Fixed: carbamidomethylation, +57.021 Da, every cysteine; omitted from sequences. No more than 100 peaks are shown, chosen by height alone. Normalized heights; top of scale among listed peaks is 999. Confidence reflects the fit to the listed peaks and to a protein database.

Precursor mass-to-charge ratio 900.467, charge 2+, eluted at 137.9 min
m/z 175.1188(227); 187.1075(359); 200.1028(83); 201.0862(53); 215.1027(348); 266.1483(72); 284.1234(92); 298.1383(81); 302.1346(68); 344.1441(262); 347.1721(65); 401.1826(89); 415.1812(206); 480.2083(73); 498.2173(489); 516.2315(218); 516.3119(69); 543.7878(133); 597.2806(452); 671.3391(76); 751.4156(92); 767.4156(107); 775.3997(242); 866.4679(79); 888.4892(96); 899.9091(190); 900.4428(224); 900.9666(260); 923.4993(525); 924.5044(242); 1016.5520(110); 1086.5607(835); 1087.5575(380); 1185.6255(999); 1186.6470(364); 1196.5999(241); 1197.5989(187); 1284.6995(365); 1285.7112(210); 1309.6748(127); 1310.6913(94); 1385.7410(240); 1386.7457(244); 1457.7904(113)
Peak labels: y1 (175.1188) | y4 (516.3119) | y6 (767.4156) | y7 (866.4679) | y8 (923.4993) | y9 (1086.5607) | y9++ (543.7878) | y10 (1185.6255) | y11 (1284.6995) | y12 (1385.7410) | b2 (215.1027) | b3 (344.1441) | b4 (415.1812) | b5 (516.2315) | b5-H2O (498.2173) | b6-H2O (597.2806) | a2 (187.1075) | internal-EA (201.0862) | internal-EAT-H2O (284.1234) | internal-EAT (302.1346) | y8 isotope (924.5044) | y9 isotope (1087.5575) | y11 isotope (1285.7112) | y12 isotope (1386.7457)
Putative peptide: DVEATVVYGVNHEVLR, very strong
Elemental formula: C79H126N22O26
Share of listed intensity explained: 71%
Backbone bonds with an ion: 11 of 15
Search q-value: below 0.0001
Protein: Glyceraldehyde-3-phosphate dehydrogenase (gap, P27726)
Precursor neutral mass: 1798.919 Da

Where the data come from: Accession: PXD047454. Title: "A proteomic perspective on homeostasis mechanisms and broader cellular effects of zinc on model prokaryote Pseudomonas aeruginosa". The specimen is from Pseudomonas aeruginosa PAO1. Sample details: material: cells; medium: M9 minimal medium; time: 16 h (mid-log phase). The digestion used trypsin. Source instrument: Q Exactive.